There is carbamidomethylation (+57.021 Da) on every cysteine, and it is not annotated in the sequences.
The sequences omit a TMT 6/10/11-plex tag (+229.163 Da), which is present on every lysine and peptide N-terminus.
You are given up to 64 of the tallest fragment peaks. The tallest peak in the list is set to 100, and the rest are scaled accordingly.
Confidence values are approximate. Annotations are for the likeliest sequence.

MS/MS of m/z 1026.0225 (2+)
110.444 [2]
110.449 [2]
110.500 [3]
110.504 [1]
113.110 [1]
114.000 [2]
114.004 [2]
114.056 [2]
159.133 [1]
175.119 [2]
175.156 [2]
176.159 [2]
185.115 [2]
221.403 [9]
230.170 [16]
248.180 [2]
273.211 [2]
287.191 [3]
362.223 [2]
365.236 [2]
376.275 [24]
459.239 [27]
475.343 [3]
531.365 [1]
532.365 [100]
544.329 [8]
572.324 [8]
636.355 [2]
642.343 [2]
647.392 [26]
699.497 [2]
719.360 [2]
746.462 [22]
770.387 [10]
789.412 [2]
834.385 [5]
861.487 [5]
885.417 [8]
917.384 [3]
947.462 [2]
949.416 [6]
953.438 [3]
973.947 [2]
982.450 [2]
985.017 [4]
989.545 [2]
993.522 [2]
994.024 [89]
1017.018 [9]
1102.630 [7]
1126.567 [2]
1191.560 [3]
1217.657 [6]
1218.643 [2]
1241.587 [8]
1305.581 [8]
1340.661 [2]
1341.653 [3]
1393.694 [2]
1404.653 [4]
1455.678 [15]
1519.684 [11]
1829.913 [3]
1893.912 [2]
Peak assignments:
376.275: y1+ +K
475.343: y2+ +V
532.365: y3+ +G
647.392: y4+ +N[Deamidated]
746.462: y5+ +V
861.487: y6+ +D
989.545: y7+ +Q
1102.630: y8+ +L
1217.657: y9+ +D
287.191: b1+ +G
459.239: b3+ +GD
572.324: b4+ +I
719.360: b5+ +M[Oxidation]
834.385: b6+ +D
949.416: b7+ +D
1305.581: b10+ +LQD
1404.653: b11+ +V
1519.684: b12+ +N[Deamidated]
770.387: b6-CH4SO+
885.417: b7-CH4SO+
1241.587: b10-CH4SO+
1340.661: b11-CH4SO+
1455.678: b12-CH4SO+
544.329: a4+
994.024: p-CH4SO++
1017.018: p-H2O++
230.170: whole tag
1341.653: b11-CH4SO+ M+1
Likeliest peptide: GGDIM[Oxidation]DDLQDVN[Deamidated]GVK (confidence 99%)
Elemental formula: C80[13C]8H145N19[15N]2O32S; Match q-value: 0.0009; Protein match: Alanine--tRNA ligase (alaS, A0ABX6NMT4); Protein positions: 770-784; Taxon: Oceanidesulfovibrio marinus; Order not fixed by the main ion series: G2-D3

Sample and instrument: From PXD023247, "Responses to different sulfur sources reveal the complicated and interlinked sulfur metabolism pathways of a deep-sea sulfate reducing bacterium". The sample was obtained from Oceanidesulfovibrio marinus. Recorded for this sample: run type: fraction series; strain: CS1; material: cells. enzyme=trypsin. MS2 spectra: HCD, acquired on Q Exactive Plus.